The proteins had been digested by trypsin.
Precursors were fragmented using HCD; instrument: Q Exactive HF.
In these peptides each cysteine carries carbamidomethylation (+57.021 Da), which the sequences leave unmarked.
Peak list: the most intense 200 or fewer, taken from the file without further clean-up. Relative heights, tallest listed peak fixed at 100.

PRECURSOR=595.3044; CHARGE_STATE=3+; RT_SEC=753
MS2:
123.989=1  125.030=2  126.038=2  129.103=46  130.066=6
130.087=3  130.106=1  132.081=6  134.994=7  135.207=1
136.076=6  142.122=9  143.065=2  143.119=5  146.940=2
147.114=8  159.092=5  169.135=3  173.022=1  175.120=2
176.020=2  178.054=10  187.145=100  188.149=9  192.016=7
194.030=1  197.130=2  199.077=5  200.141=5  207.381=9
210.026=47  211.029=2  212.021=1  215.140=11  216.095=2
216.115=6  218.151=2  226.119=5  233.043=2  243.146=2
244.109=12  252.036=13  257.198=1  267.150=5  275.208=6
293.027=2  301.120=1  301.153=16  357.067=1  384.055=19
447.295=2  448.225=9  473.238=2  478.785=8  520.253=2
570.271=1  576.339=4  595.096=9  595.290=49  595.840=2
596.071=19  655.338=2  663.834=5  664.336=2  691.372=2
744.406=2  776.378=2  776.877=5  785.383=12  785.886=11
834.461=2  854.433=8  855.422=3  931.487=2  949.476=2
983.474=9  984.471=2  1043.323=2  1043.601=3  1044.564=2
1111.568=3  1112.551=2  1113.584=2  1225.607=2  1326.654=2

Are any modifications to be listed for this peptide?
No, none.

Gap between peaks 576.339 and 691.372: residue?
Measured gap 115.033 versus residue mass 115.027: a match to aspartate (D).

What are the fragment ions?
147.114 = y1, 275.208 = y2, 447.295 = y4, 576.339 = y5, 691.372 = y6, 854.433 = y7, 983.474 = y8, 1111.568 = y9, 1225.607 = y10, 1326.654 = y11, 663.834 = y11²⁺, 785.383 = y13²⁺, 215.140 = b2, 129.103 = y1-H2O, 130.087 = y1-NH3, 257.198 = y2-H2O, 776.378 = y13-H2O²⁺, 776.877 = y13-NH3²⁺, 197.130 = b2-H2O, 187.145 = a2, 473.238 = TNKE internal, 136.076 = imm(Y), 159.092 = imm(W), 130.106 = y1-H2O M+1, 188.149 = a2 M+1, 664.336 = y11²⁺ M+1, 785.886 = y13²⁺ M+1, 984.471 = y8 M+1

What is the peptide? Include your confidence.
TIGWTNKEYDETAKK
Match confidence: high
Close rivals: none found